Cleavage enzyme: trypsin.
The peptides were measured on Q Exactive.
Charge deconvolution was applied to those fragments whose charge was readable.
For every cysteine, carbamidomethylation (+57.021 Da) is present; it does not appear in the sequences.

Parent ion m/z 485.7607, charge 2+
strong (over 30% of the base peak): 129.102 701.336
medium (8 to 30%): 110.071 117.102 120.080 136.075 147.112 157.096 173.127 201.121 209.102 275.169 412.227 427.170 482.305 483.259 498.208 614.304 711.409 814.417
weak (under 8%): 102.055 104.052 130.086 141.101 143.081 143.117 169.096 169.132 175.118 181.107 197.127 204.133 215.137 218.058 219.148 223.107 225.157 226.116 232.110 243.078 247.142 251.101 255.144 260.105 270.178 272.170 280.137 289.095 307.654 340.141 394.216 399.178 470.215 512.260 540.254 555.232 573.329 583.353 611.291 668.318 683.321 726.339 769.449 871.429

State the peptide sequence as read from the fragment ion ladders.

The precursor appears at m/z 485.7607 with charge 2+; its neutral mass is 969.507 Da.

Stepping through the y ions from the C-terminus, beginning from water plus a proton (19.018):
y1 147.112: +128.094 = K
y2 204.133: +57.021 = G
y3 275.169: +71.036 = A
y4 412.227: +137.058 = H
y5 483.259: +71.032 = A
y6 614.304: +131.045 = M
y7 701.336: +87.032 = S
y8 814.417: +113.081 = L/I
Spacing between the final y ion and MH+: 156.10 = a gap, perhaps R, or G + V

The b series is read from the N-terminus and starts from a proton (1.007):
b? 157.096: +156.089 = a gap, perhaps R, or G + V
b? 270.178: +113.082 = L/I

The steps fix <156.089>LSMAHAGK, where a mass stands for residues that they leave open. L stands for leucine or isoleucine, which have the same mass.

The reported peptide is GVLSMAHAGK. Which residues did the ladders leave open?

156.089 = GV (calculated 156.090)
Peptide mass: 969.507 Da (calculated).

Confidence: 99%
Labelled peaks:
129.102	a_2
701.336	y_7
157.096	b_2
110.071	imm(H)
814.417	y_8
209.102	int(AH)
614.304	y_6
412.227	y_4
275.169	y_3
201.121	int(LS)
173.127	int(LS-28)
483.259	y_5
427.170	int(SMAH)
147.112	y_1
130.086	y_1-17
204.133	y_2
340.141	int(MAH)
181.107	int(AH-28)
104.052	imm(M)
270.178	b_3
683.321	y_7-18
280.137	int(AHA)
394.216	y_4-18
307.654	y_6^2+